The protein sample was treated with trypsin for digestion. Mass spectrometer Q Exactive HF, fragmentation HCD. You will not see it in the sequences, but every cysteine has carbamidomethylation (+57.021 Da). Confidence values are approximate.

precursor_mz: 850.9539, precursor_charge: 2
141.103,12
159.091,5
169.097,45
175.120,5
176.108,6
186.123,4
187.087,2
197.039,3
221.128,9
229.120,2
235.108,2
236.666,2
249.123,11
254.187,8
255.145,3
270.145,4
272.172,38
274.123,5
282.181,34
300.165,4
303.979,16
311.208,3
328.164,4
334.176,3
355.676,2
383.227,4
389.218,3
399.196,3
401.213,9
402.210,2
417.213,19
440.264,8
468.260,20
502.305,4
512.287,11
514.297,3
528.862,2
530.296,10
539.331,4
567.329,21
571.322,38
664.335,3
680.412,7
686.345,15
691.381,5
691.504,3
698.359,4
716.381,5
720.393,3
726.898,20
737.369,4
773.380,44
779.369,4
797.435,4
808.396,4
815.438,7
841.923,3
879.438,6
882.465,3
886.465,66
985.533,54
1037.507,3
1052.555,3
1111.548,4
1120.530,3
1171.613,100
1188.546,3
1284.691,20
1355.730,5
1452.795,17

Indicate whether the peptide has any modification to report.
Nope.

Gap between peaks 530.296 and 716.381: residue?
A gap of 186.085 fits tryptophan (W), residue mass 186.079.

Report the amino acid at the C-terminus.
The residue is arginine (R).

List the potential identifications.
FTPAIWVISDGIEPR, 99%

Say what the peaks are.
y10 = 1171.613, y8 = 886.465, y9 = 985.533, internal PA = 169.097, y7 = 773.380, y2 = 272.172, y5 = 571.322, internal PAI = 282.181, internal PAIWV = 567.329, y13^2 = 726.898, internal PAIW = 468.260, y11 = 1284.691, b4 = 417.213, y13 = 1452.795, y6 = 686.345, internal PA-28 = 141.103, b2 = 249.123, b5-18 = 512.287, b5 = 530.296, a2 = 221.128, y3 = 401.213, internal PAIWVI = 680.412, b7 = 815.438, b6 = 716.381, y12 = 1355.730, Imm-W = 159.091, y1 = 175.120, b3-18 = 328.164, b7-18 = 797.435, a5 = 502.305, internal TPAI = 383.227, internal TPA = 270.145, b6-18 = 698.359, y2-17 = 255.145, y4 = 514.297, a4 = 389.218

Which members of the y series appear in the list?
y1, y2, y3, y4, y5, y6, y7, y8, y9, y10, y11, y12 and y13.

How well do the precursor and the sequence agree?
Computed m/z 850.9540, giving -0.1 ppm error.

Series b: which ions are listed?
b2, b4, b5, b6 and b7.

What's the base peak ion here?
The peak at m/z 1171.613 is the ion y10, which here means the last 10 residues (WVISDGIEPR), charge 1+.